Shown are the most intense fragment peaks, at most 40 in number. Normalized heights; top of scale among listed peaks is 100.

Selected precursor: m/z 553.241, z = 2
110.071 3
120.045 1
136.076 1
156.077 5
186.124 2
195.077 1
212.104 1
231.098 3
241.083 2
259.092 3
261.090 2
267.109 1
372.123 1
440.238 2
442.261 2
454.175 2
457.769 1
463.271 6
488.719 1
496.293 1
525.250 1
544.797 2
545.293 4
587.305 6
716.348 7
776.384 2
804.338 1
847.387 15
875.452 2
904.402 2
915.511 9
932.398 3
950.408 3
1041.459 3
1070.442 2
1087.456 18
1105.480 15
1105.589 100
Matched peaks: 156.08 (y1) | 440.24 (y3) | 587.31 (y4) | 716.35 (y5) | 847.39 (y6) | 488.72 (y7 2+) | 259.09 (b2) | 950.41 (b7) | 267.11 (y2-NH3) | 241.08 (b2-H2O) | 372.12 (b3-H2O) | 804.34 (b6-H2O) | 932.40 (b7-H2O) | 231.10 (a2) | 1105.48 (p) | 110.07 (imm. H)
ID: EEMEFRQH
Confidence in the match: 0.99
Alternatives: -
PTMs: none
Chemical formula: C46H68N14O16S
Calculated mass: 1104.4658 Da
Intensity explained: 30%
Species: Homo sapiens
Neutral mass: 1104.467 Da
Order not fixed by the main ion series: R6-Q7

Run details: Species sampled: Homo sapiens. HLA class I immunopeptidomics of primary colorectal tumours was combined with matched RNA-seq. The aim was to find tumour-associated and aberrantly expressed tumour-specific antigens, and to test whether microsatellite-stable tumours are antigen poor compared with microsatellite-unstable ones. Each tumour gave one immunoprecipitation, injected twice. The sample: material: primary tumor tissue (large intestine); clinical group: colorectal adenocarcinoma; extract: HLA class I peptides (W6/32 immunoprecipitation). The workflow contained no protease digestion step. The spectra were recorded on Orbitrap Ascend.